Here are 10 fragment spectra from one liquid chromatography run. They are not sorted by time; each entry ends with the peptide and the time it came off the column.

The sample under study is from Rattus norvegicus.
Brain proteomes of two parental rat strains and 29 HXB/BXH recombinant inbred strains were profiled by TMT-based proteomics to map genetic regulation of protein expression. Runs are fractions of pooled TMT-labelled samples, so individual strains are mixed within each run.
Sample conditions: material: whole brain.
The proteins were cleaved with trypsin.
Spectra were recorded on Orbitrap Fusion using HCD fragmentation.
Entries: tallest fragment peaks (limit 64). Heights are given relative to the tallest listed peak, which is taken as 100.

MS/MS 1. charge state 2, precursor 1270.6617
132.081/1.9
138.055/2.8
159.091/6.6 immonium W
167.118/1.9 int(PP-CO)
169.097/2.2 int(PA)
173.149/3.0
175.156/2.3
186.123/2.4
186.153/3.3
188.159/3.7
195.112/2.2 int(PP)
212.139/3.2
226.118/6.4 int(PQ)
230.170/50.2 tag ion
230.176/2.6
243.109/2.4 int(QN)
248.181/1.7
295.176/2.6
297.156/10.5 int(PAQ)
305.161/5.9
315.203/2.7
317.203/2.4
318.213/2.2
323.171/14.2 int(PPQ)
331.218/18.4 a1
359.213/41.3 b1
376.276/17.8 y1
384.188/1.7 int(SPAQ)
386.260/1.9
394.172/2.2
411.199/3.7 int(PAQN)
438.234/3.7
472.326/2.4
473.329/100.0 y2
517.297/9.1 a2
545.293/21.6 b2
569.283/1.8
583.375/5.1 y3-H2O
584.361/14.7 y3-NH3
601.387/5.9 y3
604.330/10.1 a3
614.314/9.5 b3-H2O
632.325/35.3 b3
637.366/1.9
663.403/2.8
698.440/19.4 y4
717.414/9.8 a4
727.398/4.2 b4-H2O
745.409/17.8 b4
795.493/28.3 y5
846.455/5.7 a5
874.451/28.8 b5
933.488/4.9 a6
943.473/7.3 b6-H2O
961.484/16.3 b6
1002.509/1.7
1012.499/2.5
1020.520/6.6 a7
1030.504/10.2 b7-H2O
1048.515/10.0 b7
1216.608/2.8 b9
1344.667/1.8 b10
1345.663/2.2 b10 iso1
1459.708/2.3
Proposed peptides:
#1 [+229.1629]-EWSLESSPAQNWTPPQPK[+229.1629] 0.99
tR = 45.2 min

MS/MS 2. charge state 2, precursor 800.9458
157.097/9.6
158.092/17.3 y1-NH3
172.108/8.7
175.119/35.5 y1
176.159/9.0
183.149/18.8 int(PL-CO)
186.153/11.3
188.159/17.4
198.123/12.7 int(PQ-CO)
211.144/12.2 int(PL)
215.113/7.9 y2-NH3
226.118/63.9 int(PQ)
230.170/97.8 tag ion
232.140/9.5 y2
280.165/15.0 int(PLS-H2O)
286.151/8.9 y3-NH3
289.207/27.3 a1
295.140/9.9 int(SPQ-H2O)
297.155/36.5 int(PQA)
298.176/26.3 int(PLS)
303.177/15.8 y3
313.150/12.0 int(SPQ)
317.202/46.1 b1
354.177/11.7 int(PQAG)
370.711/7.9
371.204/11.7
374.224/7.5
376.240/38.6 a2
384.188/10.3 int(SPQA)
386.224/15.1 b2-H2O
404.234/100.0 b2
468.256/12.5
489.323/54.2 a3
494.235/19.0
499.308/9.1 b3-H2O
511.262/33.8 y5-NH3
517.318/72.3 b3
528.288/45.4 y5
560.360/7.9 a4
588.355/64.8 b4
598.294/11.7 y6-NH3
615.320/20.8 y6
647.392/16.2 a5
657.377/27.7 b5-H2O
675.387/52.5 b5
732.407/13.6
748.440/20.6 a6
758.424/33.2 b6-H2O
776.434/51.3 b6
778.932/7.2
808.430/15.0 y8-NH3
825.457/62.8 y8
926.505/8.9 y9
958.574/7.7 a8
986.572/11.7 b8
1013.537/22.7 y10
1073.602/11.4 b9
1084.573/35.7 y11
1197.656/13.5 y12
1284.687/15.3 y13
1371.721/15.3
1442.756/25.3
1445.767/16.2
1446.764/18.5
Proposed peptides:
#1 [+229.1629]-SSIASTPLSPQAGR 0.99
tR = 24.2 min

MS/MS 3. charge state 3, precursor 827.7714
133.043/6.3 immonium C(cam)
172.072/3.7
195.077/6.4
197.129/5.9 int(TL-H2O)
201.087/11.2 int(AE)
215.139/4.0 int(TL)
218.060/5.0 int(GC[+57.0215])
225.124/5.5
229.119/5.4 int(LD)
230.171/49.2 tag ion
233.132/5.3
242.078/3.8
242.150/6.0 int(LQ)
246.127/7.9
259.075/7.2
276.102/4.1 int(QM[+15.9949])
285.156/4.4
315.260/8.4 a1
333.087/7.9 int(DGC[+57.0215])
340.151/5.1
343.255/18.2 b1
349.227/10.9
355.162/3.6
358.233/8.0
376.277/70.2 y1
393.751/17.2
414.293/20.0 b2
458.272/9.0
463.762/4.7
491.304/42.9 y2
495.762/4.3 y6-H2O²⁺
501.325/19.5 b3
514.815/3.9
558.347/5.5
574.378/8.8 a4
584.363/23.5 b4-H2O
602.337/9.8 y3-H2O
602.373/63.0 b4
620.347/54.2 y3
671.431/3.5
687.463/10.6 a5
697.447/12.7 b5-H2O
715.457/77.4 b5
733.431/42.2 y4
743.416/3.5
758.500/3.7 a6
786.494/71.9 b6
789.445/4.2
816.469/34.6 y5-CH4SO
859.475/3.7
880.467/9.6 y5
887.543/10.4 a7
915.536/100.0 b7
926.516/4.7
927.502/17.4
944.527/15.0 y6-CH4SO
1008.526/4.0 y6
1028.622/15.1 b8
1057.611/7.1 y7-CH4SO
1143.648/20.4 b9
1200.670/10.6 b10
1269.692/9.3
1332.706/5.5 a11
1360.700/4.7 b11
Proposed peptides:
#1 [+229.1629]-LASTLAELDGC[+57.0215]LQM[+15.9949]LEDK[+229.1629] 0.99
tR = 64.3 min

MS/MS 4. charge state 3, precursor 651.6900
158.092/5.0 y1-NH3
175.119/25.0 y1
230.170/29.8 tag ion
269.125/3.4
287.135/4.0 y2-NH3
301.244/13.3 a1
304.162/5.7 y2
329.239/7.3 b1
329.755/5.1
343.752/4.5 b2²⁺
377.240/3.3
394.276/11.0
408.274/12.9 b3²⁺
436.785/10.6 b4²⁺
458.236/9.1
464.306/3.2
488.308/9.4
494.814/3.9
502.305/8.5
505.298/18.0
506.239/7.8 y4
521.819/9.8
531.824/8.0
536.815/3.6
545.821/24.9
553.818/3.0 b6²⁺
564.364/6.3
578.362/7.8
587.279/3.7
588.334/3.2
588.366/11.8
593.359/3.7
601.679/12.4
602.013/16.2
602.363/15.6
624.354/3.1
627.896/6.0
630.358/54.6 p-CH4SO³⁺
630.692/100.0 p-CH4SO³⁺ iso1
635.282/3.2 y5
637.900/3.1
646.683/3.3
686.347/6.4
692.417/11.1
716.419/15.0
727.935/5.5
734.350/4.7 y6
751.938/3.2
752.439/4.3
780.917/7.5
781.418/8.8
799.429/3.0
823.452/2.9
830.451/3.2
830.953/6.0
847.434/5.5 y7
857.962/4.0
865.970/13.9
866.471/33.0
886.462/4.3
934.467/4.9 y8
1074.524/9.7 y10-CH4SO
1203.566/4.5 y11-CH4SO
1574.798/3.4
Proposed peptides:
#1 [+229.1629]-VK[+229.1629]EGM[+15.9949]SIVEAMER 0.99
tR = 42.8 min

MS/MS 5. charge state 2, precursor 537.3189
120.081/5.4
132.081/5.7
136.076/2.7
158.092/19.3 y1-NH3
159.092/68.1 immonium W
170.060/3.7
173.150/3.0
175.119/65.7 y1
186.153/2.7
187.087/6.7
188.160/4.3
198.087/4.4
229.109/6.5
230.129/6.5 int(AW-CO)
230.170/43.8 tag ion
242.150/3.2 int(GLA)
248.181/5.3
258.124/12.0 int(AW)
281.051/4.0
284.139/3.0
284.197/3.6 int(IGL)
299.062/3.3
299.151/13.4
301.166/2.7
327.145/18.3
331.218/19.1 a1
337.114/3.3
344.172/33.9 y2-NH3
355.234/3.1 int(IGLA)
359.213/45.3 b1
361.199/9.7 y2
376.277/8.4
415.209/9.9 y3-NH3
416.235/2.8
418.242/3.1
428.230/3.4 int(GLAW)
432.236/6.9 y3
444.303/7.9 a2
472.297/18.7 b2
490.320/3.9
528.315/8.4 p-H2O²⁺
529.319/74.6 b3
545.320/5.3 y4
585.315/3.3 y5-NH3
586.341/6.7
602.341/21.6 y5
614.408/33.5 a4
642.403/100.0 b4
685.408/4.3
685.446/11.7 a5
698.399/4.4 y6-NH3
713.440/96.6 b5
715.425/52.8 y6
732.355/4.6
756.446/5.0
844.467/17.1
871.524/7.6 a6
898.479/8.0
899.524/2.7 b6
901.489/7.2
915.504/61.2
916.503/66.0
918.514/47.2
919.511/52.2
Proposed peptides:
#1 [+229.1629]-EIGLAWR 0.99
tR = 36.2 min

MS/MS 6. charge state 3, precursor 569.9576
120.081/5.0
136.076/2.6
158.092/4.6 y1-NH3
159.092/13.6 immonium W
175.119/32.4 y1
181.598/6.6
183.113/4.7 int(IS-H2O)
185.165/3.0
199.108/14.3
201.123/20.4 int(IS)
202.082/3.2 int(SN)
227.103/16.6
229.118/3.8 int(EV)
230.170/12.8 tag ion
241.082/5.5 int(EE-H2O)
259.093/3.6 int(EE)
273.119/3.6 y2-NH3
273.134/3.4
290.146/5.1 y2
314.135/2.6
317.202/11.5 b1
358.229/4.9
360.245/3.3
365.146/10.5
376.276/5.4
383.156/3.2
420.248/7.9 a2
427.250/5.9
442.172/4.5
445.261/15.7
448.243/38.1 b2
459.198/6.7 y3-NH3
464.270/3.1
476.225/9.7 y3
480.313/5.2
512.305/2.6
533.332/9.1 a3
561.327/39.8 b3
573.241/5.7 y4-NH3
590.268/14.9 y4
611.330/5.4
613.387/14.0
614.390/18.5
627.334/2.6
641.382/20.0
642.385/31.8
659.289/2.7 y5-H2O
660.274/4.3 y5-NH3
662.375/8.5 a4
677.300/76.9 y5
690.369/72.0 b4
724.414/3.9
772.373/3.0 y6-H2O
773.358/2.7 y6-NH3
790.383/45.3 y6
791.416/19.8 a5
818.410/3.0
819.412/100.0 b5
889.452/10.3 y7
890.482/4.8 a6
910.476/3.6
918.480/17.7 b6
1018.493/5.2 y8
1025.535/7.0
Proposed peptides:
#1 [+229.1629]-SMLEEVISNWDR 0.99
tR = 62.0 min

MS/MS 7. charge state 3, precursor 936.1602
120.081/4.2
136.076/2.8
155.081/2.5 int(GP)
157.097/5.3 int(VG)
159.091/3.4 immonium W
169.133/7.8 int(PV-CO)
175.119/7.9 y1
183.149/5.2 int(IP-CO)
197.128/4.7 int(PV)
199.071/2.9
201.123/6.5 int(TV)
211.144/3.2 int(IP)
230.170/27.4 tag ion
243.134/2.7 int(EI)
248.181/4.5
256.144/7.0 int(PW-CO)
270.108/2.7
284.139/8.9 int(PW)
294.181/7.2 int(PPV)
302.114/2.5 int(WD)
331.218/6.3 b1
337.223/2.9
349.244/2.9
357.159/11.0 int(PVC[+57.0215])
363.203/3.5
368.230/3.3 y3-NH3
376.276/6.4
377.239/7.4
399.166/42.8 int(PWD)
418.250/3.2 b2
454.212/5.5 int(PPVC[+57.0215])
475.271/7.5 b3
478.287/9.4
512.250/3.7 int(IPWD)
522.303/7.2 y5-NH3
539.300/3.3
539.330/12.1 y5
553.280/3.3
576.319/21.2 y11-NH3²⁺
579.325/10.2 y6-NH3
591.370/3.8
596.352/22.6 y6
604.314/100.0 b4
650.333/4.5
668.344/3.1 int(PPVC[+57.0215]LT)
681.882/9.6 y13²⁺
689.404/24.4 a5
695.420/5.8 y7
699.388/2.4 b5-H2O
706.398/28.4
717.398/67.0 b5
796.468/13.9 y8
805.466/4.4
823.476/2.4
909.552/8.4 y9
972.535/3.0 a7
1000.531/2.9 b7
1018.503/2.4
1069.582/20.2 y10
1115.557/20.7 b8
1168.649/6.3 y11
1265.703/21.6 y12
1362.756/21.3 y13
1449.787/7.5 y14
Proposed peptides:
#1 [+229.1629]-TSGEIPWDLESPPVC[+57.0215]LTVGPGPIR 0.99
tR = 58.7 min

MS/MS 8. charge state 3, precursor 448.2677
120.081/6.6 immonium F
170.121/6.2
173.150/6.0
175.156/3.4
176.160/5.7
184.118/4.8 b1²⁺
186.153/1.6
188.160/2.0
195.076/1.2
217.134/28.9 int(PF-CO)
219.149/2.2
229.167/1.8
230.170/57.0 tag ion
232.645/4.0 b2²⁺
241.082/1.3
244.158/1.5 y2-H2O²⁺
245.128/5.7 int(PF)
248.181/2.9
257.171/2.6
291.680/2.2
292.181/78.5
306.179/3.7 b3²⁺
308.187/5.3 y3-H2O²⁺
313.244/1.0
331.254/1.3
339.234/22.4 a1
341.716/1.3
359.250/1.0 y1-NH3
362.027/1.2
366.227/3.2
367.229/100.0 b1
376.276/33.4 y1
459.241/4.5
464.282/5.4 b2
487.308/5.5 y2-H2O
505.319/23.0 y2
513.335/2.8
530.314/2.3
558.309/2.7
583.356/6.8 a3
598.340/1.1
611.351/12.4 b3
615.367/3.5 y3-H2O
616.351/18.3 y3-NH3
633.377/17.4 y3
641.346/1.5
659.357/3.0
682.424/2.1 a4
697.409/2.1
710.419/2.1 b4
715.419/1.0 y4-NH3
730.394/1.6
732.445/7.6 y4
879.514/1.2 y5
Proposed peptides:
#1 [+229.1629]-HPFVQEK[+229.1629] 0.99
tR = 16.2 min

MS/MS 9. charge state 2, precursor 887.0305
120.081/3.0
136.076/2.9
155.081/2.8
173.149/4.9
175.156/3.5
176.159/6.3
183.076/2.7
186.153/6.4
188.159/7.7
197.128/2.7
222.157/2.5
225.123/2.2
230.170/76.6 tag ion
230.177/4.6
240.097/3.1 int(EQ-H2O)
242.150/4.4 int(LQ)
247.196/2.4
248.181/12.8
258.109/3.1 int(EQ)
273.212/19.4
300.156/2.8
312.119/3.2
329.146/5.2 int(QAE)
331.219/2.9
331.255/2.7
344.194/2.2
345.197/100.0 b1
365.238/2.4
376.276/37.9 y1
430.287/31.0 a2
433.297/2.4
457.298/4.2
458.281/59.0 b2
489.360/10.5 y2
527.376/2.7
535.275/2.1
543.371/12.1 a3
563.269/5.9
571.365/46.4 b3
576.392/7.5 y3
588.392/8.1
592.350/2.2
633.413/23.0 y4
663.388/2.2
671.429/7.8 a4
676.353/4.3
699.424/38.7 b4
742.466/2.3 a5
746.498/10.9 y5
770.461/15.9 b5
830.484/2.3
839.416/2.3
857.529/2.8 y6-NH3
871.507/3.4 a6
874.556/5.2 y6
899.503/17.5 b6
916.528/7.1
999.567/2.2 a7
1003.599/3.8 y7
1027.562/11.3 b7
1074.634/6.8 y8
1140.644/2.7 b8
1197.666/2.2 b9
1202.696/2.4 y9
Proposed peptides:
#1 [+229.1629]-DLLQAEQLGSLK[+229.1629] 0.99
Probable second peptide in the scan: [+229.1629]-DMSLYASLASEK[+229.1629], 2+, precursor 886.98. Ions: 563.269 b3, 592.350 y3, 663.388 y4, 676.353 b4, 839.416 b5
tR = 45.8 min

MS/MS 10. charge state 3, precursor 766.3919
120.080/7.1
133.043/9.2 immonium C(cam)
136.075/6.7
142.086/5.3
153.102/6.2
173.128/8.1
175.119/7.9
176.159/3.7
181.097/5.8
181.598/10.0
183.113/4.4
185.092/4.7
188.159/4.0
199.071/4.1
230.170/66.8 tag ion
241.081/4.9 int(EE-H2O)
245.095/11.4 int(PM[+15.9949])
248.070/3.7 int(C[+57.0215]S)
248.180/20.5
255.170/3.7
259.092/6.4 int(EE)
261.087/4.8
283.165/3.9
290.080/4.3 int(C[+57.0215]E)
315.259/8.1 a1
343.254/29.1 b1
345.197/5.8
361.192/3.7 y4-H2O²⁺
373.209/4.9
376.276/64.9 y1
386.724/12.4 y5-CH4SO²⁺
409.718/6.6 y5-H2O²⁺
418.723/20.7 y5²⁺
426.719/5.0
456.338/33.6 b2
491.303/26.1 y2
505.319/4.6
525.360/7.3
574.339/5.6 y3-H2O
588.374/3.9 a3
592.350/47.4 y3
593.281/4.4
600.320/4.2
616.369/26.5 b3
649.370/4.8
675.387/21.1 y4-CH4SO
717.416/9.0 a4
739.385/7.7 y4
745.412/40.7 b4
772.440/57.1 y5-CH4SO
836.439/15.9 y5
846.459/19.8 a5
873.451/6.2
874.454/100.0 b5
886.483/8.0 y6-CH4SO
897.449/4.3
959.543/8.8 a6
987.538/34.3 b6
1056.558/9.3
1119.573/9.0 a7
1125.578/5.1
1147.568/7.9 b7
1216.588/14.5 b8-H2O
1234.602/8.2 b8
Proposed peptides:
#1 [+229.1629]-LLC[+57.0215]EELC[+57.0215]SLNPM[+15.9949]TDK[+229.1629] 0.99
tR = 50.2 min